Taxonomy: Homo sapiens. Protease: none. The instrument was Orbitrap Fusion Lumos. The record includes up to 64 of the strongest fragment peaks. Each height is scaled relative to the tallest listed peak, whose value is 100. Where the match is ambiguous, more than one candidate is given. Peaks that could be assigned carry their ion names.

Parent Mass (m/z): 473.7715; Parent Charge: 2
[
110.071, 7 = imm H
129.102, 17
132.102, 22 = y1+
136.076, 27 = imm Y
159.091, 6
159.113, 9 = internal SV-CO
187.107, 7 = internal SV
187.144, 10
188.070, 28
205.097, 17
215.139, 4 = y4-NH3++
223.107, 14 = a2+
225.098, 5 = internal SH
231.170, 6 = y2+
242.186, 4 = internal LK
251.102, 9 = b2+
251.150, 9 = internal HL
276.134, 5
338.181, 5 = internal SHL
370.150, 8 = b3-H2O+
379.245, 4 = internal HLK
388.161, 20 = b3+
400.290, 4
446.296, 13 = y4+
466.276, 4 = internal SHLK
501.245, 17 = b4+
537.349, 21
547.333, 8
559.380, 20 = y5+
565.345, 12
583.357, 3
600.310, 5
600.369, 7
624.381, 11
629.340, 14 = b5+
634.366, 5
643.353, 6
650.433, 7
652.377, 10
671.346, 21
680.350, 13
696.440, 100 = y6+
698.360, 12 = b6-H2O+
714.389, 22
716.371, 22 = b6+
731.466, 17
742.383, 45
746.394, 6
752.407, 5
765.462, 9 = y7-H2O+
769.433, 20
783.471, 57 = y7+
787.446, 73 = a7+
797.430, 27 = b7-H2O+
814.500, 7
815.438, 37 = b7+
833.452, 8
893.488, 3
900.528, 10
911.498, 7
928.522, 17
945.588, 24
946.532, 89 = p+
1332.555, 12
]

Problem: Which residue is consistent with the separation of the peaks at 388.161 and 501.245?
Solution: Measured gap 113.084 versus residue mass 113.084: a match to leucine or isoleucine (L/I).

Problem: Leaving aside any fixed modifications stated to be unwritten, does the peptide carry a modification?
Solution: None to report.

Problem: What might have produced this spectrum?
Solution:
#1 YSHLKSVL [near certain]

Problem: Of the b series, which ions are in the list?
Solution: b2, b3, b4, b5, b6 and b7.